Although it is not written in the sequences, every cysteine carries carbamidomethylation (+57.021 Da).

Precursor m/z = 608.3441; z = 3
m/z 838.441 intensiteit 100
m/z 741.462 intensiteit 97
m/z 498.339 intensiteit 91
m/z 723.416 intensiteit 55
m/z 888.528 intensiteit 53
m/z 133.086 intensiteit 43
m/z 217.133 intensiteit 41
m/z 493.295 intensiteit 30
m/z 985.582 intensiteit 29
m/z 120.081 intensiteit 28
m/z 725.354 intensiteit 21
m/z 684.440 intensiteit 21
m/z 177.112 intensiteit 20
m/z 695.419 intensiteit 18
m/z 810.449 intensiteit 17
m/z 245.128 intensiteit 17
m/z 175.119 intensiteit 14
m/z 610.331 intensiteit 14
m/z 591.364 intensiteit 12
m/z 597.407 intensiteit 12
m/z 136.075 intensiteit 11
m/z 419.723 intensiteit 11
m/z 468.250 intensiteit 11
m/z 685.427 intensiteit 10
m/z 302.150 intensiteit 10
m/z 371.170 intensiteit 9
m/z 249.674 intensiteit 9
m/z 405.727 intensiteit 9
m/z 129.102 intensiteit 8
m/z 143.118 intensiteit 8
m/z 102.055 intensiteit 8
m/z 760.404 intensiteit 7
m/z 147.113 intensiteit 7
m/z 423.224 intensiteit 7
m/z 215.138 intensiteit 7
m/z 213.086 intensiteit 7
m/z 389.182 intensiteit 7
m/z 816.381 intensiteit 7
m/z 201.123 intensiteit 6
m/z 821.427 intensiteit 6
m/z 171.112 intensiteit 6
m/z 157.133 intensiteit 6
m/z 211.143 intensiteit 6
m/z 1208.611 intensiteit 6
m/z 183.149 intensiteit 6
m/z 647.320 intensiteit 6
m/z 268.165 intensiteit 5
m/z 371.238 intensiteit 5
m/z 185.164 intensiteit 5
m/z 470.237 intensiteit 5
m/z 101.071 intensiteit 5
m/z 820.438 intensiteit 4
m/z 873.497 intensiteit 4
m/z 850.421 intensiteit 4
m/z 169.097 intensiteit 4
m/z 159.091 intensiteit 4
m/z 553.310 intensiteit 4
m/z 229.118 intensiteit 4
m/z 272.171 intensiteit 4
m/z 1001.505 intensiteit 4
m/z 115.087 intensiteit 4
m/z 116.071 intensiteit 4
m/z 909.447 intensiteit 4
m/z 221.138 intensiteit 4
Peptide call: DPGRIEGLPFGSVPLIR
Confidence: 99%
Modifications: none; Chemical formula: C83H135N23O23; Mass error: +0.2 ppm; Cleavages seen: 9 of 16; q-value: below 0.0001
Annotated peaks: {"y1": 175.119, "y4": 498.339, "y4++": 249.674, "y5": 597.407, "y6": 684.440, "y7": 741.462, "y7++": 371.238, "y8": 888.528, "y9": 985.582, "y9++": 493.295, "b2": 213.086, "b7": 725.354, "b8": 838.441, "b8++": 419.723, "b9++": 468.250, "b8-H2O": 820.438, "b12-H2O": 1208.611, "a8": 810.449, "GL-CO internal": 143.118, "GL internal": 171.112, "LP-CO internal": 183.149, "LP internal": 211.143, "PF-CO internal": 217.133, "PF internal": 245.128, "GLP internal": 268.165, "PFG internal": 302.150, "PFGS internal": 389.182, "PGRIE internal": 553.310, "PGRIEG internal": 610.331, "Imm-E": 102.055, "Imm-F": 120.081}

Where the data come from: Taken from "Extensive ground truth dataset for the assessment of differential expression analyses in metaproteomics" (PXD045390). The peptides come from proteins digested with trypsin. How were the spectra acquired? On Orbitrap Exploris 480, using HCD.